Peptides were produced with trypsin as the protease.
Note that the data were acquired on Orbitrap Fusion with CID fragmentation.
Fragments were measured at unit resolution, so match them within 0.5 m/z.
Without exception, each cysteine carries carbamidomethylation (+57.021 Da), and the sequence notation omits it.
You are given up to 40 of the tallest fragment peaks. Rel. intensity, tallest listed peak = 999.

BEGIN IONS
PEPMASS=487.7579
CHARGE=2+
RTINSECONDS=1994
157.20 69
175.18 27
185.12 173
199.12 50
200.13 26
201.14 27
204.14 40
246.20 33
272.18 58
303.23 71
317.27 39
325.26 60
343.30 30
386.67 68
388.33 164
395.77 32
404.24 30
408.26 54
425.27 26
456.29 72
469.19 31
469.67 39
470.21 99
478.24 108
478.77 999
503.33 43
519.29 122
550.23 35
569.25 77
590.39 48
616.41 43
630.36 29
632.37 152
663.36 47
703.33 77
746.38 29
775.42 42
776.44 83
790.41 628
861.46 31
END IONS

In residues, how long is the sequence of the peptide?
It contains 10 residues.

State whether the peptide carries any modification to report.
None to report.

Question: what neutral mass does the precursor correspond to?
973.501 Da [(m/z − 1.00728) × 2].

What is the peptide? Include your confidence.
LASALDAEGK - near certain

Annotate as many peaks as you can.
ion	m/z
precursor-H2O(2+)	478.77
y8	790.41
b2	185.12
y6	632.37
y5	519.29
y7	703.33
b5	456.29
a2	157.20
b4-H2O	325.26
b3	272.18
y2	204.14
y8(2+)	395.77
y9	861.46
y4	404.24
b4	343.30

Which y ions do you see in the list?
y2, y4, y5, y6, y7, y8 and y9.

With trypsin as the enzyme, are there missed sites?
Zero missed sites.

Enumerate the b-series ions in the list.
b2, b3, b4 and b5.

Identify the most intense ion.
The peak at m/z 478.77 is assigned to precursor-H2O(2+), which represents the whole peptide after loss of water.